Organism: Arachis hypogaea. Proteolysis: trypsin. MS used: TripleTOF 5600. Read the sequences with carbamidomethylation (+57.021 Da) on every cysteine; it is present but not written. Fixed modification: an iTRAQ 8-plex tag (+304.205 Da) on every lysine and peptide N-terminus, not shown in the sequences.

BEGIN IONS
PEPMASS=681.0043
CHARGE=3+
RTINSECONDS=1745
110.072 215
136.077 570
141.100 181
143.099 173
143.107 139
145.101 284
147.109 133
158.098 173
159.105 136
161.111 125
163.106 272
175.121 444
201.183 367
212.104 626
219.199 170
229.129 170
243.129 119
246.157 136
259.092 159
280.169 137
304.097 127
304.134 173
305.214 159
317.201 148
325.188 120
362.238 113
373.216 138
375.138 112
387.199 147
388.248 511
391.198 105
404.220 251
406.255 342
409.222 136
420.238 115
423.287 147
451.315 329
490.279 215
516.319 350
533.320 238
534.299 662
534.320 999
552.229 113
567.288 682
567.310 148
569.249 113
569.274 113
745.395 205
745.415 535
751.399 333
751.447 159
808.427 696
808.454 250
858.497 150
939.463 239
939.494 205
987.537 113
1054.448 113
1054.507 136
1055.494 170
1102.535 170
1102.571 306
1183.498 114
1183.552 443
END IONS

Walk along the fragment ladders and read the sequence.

Neutral precursor mass: 2039.991 Da, from m/z 681.0043 at charge 3+.

From a start of water plus a proton (19.018), the y ions read from the C-terminal end:
y1 175.121: +156.103 = R
y2 246.157: +71.036 = A
y4 404.220: +158.063 = a gap that could be A + S, or G + T
y5 567.288: +163.068 = Y
y7 751.399: +184.111 = a gap that could be A + L/I
y8 808.427: +57.028 = G
y9 939.463: +131.036 = M
y10 1054.507: +115.044 = D
y11 1183.552: +129.045 = E
Taking the last y ion from MH+ leaves 857.45 = a stretch that the mass alone does not identify

Series: b; read from: N-terminus; start: a proton (1.007):
b1 406.255: +405.248 = T with the terminal +304.21
b2 534.320: +128.065 = Q
b4 745.415: +211.095 = a gap that could be N + P
b5 858.497: +113.082 = L/I
b6 987.537: +129.040 = E
b7 1102.571: +115.034 = D

Result: TQ{211.095}LEDMG{184.111}Y{158.063}AR, incomplete where a mass is shown. L = Leu or Ile.

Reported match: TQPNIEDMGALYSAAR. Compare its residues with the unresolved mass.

- PN: calculated 211.096, observed 211.095
- AL: calculated 184.121, observed 184.111
- SA: calculated 158.069, observed 158.063
The peptide's calculated mass is 2040.025 Da.

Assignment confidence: 0.99
Fragment annotation: 136.077 = imm(Y); 175.121 = y1; 212.104 = int. PN; 229.129 = y2-NH3; 246.157 = y2; 304.097 = int. DMG; 305.214 = whole tag; 325.188 = int. PNI; 387.199 = y4-NH3; 404.220 = y4; 406.255 = b1; 534.320 = b2; 567.288 = y5; 745.415 = b4; 751.399 = y7; 808.427 = y8; 858.497 = b5; 939.463 = y9; 987.537 = b6; 1054.507 = y10; 1102.571 = b7; 1183.552 = y11